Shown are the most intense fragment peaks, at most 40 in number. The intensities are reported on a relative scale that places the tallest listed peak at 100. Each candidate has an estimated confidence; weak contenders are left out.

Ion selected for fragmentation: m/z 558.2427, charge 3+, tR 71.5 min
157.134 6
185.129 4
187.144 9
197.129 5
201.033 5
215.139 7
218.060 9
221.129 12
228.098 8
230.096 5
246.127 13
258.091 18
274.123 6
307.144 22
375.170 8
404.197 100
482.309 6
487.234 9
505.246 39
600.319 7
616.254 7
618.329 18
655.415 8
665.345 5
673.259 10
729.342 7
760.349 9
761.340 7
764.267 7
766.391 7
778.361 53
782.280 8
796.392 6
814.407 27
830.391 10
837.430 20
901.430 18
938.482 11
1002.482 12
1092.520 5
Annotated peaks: 307.144: y2; 404.197: y3; 505.246: y4; 618.329: y5; 778.361: y6; 1092.520: y10; 218.060: b2; 782.280: b8; 487.234: y4-H2O; 600.319: y5-H2O; 760.349: y6-H2O; 761.340: y6-NH3; 764.267: b8-H2O; 187.144: internal LT-CO; 197.129: internal LT-H2O; 215.139: internal LT; 230.096: internal PC(cam)-CO; 246.127: internal IC(cam)-CO; 258.091: internal PC(cam); 274.123: internal IC(cam); 375.170: internal C(cam)LT
Likeliest peptide: GC(cam)TFDSGGIC(cam)LTPC(cam)K (confidence 0.99)
Theoretical neutral mass: 1671.7055 Da
Precursor error: +0.5 ppm
Explained intensity: 66%
Cleavages seen: 8 of 14
Precursor neutral mass: 1671.706 Da

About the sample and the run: Sample details: organism: Cuerna striata; material: spermatostyles (pooled from several males); extract: SDS-PAGE gel slice, in-gel tryptic digest; fraction: gel slice 3. The proteins had been digested by trypsin. The instrument used was Orbitrap Fusion Lumos.